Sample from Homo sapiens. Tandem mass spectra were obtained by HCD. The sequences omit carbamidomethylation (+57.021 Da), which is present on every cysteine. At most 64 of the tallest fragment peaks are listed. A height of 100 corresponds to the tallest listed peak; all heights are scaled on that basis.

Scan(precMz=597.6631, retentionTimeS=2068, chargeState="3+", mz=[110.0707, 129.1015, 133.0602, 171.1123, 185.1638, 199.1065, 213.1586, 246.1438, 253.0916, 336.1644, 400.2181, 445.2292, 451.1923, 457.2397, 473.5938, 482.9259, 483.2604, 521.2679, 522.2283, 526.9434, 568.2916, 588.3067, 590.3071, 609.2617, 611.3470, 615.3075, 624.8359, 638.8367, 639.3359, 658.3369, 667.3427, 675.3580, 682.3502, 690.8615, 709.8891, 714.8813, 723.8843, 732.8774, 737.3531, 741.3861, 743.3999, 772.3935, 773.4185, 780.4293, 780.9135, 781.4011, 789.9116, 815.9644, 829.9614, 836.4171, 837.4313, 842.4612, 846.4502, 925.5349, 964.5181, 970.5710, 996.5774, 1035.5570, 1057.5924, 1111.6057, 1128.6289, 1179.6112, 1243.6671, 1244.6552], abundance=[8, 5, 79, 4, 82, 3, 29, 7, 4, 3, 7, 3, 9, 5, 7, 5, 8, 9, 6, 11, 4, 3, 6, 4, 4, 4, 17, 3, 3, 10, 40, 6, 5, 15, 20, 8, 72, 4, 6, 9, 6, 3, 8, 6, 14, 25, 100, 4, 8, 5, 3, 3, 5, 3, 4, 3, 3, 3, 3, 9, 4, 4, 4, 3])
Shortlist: {"VLPTHDASKVKASGPGLN": "99%"}
Modifications: none
Monoisotopic mass: 1789.9686 Da
Share of listed intensity explained: 63%
Protein: Filamin-A (FLNA, P21333)
Protein positions: 1539-1556
Organism: Homo sapiens
Observed mass: 1789.967 Da
Residues the ladder does not order: A12-S13, P15-G16
Marked peaks:
110.0707: imm. H
133.0602: y1+
171.1123: int(GL)
185.1638: a2+
199.1065: int(PT)
213.1586: b2+
246.1438: y2+
253.0916: int(HD)
336.1644: int(PTH)
400.2181: y4+
451.1923: int(PTHD)
457.2397: y5+
522.2283: int(PTHDA)
526.9434: y16+++
609.2617: int(PTHDAS)
615.3075: y7+
682.3502: y14-NH3++
690.8615: y14++
732.8774: y15-NH3++
741.3861: y15++
743.3999: y8+
773.4185: b16++
780.9135: y16-H2O++
781.4011: y16-NH3++
789.9116: y16++
829.9614: b17++
842.4612: y9+
846.4502: y17++
970.5710: y10+
1057.5924: y11+
1111.6057: y12-NH3+
1128.6289: y12+
1243.6671: y13+